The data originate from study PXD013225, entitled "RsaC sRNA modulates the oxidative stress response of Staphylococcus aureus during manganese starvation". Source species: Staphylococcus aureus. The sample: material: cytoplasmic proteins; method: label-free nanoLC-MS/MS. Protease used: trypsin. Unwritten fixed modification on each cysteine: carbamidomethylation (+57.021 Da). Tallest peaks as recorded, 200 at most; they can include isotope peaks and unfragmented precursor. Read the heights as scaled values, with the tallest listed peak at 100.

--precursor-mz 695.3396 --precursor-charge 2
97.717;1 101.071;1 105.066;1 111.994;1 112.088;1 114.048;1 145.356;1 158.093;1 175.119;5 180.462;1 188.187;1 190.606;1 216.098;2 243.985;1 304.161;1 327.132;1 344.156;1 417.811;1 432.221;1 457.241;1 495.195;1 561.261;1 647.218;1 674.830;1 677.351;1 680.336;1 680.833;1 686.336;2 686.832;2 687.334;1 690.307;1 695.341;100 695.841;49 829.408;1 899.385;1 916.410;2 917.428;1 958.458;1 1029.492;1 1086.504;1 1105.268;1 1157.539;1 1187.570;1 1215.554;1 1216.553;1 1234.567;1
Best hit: SQQLSREEQER - very strong, 99%
Elemental formula: C54H92N20O23
Explained intensity: 94%
Protein: Oligopeptidase F (SAV1000, A0A0H3JQU5)
Location: 2-12
Protein's organism: Staphylococcus aureus
Ions assigned: 101.07 -> imm Q; 112.09 -> imm R-NH3; 158.09 -> y1-NH3; 175.12 -> y1; 216.10 -> b2; 304.16 -> y2; 327.13 -> b3-NH3; 344.16 -> b3; 432.22 -> y3; 457.24 -> b4; 561.26 -> y4; 686.34 -> prec-H2O++; 686.83 -> prec-NH3++; 687.33 -> prec-NH3++ isotope; 690.31 -> y5; 695.34 -> prec++; 695.84 -> prec++ isotope; 829.41 -> b7; 916.41 -> y7-NH3; 958.46 -> b8; 1029.49 -> y8-NH3; 1086.50 -> b9; 1157.54 -> y9-NH3; 1187.57 -> a10; 1215.55 -> b10; 1216.55 -> b10 isotope